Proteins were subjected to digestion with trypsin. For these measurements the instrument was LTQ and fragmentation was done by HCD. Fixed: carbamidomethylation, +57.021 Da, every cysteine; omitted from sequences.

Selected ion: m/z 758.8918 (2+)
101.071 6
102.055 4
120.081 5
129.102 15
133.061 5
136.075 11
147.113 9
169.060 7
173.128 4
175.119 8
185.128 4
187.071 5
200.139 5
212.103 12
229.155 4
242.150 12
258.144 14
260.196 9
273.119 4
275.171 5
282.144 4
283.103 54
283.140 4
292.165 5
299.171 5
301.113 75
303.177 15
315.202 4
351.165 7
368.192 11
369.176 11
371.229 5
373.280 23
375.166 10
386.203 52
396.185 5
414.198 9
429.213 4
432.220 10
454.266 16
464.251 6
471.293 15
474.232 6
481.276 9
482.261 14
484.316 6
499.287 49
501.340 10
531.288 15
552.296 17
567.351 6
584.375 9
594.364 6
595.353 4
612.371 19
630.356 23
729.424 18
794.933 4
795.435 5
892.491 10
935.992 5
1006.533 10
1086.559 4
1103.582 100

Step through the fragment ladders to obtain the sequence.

For the precursor at m/z 758.8918 in charge state 2+, the neutral mass is 1515.769 Da.

y fragments, read from the C-terminus, starting with one water and one proton (19.018):
y1 175.119: +156.101 = R
y2 303.177: +128.058 = Q
y3 432.220: +129.043 = E
y4 531.288: +99.068 = V
y5 630.356: +99.068 = V
y6 729.424: +99.068 = V
y7 892.491: +163.067 = Y
y8 1006.533: +114.042 = N
y9 1103.582: +97.049 = P
From the final y ion to the full peptide (MH+): 413.19 = residues not identified by this step

Take a proton (1.007) as the start and read the b series from the N-terminus:
b 187.071: +186.064 = a mass that would fit W, or A + D, or E + G
b 301.113: +114.042 = N
b 414.198: +113.085 = L/I

From these steps alone: {186.064}NLPNYVVVEQR. I and L are not distinguished.

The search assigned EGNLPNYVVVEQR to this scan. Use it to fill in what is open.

The gap of 186.064 is EG, calculated 186.064.
Calculated mass 1515.768 Da; observed 1515.769 Da.

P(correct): 0.99
Assigned peaks: {"1103.582": "y9", "301.113": "b3", "283.103": "b3-H2O", "386.203": "a4", "630.356": "y5", "729.424": "y6", "552.296": "y9^2", "303.177": "y2", "531.288": "y4", "212.103": "int(PN)", "136.075": "immonium Y", "432.220": "y3", "892.491": "y7", "1006.533": "y8", "375.166": "int(PNY)", "414.198": "b4", "175.119": "y1", "169.060": "b2-H2O", "101.071": "immonium Q", "474.232": "int(PNYV)", "396.185": "b4-H2O", "187.071": "b2", "273.119": "a3", "102.055": "a1", "1086.559": "y9-NH3"}